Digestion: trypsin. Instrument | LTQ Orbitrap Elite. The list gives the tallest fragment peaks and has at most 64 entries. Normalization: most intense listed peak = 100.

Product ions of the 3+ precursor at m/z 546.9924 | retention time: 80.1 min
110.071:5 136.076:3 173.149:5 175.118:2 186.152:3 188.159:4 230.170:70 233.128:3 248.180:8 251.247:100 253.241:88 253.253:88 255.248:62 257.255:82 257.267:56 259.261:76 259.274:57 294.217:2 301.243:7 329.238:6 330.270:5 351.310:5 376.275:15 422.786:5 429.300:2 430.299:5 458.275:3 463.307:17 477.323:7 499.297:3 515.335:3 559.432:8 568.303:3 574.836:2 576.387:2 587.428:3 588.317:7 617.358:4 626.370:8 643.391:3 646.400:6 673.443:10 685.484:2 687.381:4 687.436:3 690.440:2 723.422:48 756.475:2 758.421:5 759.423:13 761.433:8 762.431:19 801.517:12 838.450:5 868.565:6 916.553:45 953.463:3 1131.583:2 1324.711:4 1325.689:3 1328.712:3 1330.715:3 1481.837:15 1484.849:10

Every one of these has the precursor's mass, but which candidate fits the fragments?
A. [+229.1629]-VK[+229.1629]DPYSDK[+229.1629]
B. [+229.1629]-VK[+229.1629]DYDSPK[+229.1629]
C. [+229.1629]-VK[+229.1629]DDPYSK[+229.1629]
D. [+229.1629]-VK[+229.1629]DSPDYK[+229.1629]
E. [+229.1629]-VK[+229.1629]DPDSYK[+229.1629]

C.

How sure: 99%
Interpreted peaks: 230.170 tag ion; 723.422 y4; 916.553 b4; 463.307 y2; 376.275 y1; 801.517 b3; 626.370 y3; 301.243 a1; 329.238 b1; 838.450 y5; 136.076 Y immonium